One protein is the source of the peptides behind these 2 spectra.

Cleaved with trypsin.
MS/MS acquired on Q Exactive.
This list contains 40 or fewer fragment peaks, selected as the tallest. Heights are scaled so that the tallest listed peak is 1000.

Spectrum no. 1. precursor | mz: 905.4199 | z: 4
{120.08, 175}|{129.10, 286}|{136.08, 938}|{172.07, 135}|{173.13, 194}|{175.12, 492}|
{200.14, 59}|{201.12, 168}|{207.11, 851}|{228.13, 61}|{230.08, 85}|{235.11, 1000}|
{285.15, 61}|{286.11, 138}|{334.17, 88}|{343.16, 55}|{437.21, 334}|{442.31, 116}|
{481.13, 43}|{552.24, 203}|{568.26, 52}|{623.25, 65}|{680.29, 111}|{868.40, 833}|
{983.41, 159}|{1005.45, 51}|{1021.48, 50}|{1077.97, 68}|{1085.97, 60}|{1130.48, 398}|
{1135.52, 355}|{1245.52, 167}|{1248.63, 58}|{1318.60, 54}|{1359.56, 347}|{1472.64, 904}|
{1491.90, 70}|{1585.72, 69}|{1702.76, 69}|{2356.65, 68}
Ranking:
#1 YAVSDLKDENISIADNNGNILNDFDGMKDFDR - very strong, 99%
Assigned peaks: imm. F = 120.08, imm. Y = 136.08, internal NG = 172.07, internal IS-CO = 173.13, y_1 = 175.12, internal NI-CO = 200.14, internal IS = 201.12, a_2 = 207.11, internal NI = 228.13, internal DN = 230.08, b_2 = 235.11, internal GNI = 285.15, internal NNG = 286.11, b_3 = 334.17, internal LND = 343.16, y_3 = 437.21, y_4 = 552.24, b_10++ = 568.26, y_7 = 868.40, y_8 = 983.41, b_9 = 1021.48, y_19++ = 1085.97, y_9 = 1130.48, b_10 = 1135.52, y_10 = 1245.52, y_11 = 1359.56, y_12 = 1472.64, y_13 = 1585.72

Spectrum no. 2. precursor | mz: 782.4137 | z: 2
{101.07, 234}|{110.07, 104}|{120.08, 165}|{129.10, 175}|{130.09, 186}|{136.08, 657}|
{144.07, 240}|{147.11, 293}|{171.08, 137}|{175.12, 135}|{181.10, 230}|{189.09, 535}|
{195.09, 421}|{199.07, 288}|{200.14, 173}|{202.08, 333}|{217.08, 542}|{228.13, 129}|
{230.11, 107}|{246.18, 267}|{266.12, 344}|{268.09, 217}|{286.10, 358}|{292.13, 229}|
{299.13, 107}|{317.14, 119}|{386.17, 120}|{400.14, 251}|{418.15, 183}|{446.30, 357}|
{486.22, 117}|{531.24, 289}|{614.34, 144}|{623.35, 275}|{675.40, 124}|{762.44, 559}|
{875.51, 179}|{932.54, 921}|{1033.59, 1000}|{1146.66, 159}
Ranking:
#1 DTSNLTGLSTQSIVK - very strong, 99%
Assigned peaks: imm. Q = 101.07, y_1-H2O = 129.10, y_1-NH3 = 130.09, y_1 = 147.11, a_2 = 189.09, b_2-H2O = 199.07, internal NL-CO = 200.14, internal SN = 202.08, b_2 = 217.08, internal NL = 228.13, internal TQ = 230.11, y_2 = 246.18, b_3-H2O = 286.10, internal STQ-H2O = 299.13, internal STQ = 317.14, b_4-H2O = 400.14, b_4 = 418.15, y_4 = 446.30, b_5 = 531.24, y_6 = 675.40, y_7 = 762.44, y_8 = 875.51, y_9 = 932.54, y_10 = 1033.59, y_11 = 1146.66

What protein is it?
Flagellar M-ring protein FliF (HMPREF9195_02248, A0AA87TE27, Treponema medium).

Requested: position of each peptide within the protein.
YAVSDLKDENISIADNNGNILNDFDGMKDFDR (204-235), DTSNLTGLSTQSIVK (348-362).

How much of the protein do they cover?
Coverage: 47 of 565 residues, 8%.